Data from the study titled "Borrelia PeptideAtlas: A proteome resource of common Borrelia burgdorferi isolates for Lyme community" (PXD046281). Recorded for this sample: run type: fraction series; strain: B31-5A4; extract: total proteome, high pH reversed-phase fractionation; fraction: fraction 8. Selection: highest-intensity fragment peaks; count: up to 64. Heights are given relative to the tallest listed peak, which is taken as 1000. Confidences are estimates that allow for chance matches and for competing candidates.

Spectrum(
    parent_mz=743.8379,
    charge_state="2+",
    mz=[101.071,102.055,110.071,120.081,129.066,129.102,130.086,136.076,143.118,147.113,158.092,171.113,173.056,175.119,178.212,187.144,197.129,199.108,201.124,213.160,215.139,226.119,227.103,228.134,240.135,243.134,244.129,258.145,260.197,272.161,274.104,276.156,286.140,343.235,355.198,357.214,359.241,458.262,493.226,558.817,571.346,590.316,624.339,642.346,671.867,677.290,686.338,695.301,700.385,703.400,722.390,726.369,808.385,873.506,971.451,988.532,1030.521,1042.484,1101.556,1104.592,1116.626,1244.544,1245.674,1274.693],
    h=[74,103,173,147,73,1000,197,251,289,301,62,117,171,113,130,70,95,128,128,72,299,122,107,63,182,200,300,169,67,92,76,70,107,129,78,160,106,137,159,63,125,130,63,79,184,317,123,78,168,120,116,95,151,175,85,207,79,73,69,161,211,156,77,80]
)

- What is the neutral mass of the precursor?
  The expression (m/z − 1.00728) × 2 evaluates to 1485.661 Da.

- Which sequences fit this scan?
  {"LESDAYIW[+15.9949]SSDGK": "99%"}

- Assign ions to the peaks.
  102.055 (E immonium) | 129.102 (y1-H2O) | 130.086 (y1-NH3) | 136.076 (Y immonium) | 147.113 (y1) | 215.139 (a2) | 243.134 (b2) | 274.104 (internal SDA) | 493.226 (y5) | 677.290 (y6-H2O) | 695.301 (y6) | 808.385 (y7) | 971.451 (y8) | 1042.484 (y9) | 1244.544 (y11)

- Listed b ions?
  b2.

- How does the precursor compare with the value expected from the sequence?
  By calculation the m/z is 743.8385, which means an error of -0.7 ppm.

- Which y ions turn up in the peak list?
  y1, y5, y6, y7, y8, y9 and y11.